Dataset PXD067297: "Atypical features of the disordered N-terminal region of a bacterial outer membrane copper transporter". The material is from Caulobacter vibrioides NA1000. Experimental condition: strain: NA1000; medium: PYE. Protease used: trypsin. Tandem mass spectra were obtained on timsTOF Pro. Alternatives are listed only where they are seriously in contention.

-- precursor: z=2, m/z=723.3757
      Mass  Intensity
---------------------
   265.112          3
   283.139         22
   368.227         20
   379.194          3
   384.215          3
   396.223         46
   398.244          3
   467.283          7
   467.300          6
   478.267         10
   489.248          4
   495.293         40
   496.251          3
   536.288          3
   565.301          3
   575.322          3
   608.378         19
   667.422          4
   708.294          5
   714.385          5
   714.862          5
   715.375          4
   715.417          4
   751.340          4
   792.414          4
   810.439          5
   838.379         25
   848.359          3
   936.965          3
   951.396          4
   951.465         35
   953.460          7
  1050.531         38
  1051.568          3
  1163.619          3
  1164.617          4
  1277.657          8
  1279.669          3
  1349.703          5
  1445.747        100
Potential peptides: {"PANLVISDFNMPK": "secure, 99%"}
Monoisotopic mass: 1444.7384 Da | Precursor error: -1.1 ppm | Share of listed intensity explained: 85% | Bond coverage: 8 of 12 | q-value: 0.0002 | Protein: Chemotaxis receiver domain protein cheYII (CCNA_00446, A0A0H3C4P3) | Protein's organism: Caulobacter vibrioides
Peak identities:
ion	m/z
y4	489.248
y6	751.340
y7	838.379
y8	951.465
y9	1050.531
y10	1163.619
y11	1277.657
b3	283.139
b4	396.223
b5	495.293
b6	608.378
b8	810.439
b4-NH3	379.194
b5-NH3	478.267
b8-H2O	792.414
a4	368.227
a5	467.300
p-H2O^2+	714.385
p-NH3^2+	714.862
p	1445.747
y10 M+1	1164.617